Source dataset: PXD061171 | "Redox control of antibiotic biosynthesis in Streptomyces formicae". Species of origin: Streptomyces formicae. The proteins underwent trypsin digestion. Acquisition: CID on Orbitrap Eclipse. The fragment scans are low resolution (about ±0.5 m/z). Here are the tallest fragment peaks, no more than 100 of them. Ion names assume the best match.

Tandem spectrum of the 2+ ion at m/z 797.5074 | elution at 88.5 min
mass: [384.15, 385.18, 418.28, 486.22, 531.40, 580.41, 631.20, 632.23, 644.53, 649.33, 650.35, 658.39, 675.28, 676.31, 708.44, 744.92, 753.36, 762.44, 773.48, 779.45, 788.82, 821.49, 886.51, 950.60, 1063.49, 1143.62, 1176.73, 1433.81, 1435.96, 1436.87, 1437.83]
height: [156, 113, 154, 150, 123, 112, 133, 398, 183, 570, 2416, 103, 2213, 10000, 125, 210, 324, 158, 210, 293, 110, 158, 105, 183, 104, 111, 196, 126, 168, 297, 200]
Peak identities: 580.41: y2 +EK(tmtpro) | 708.44: y3 +Q | 418.28: b1 +(tmtpro)-L | 531.40: b2 +L | 773.48: b4 +IE
ID: (tmtpro)-LLIELQEK(tmtpro)
Confidence: 0.90
Modified residues: a TMTpro tag on the N-terminus and a TMTpro tag on K8
Monoisotopic mass: 1592.9998 Da
Precursor mass error: +0.3 ppm
Intensity explained: 4%
Cleavages seen: 5 of 7
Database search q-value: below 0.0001
Residues whose order the peaks leave open: I3-E4, E7-K8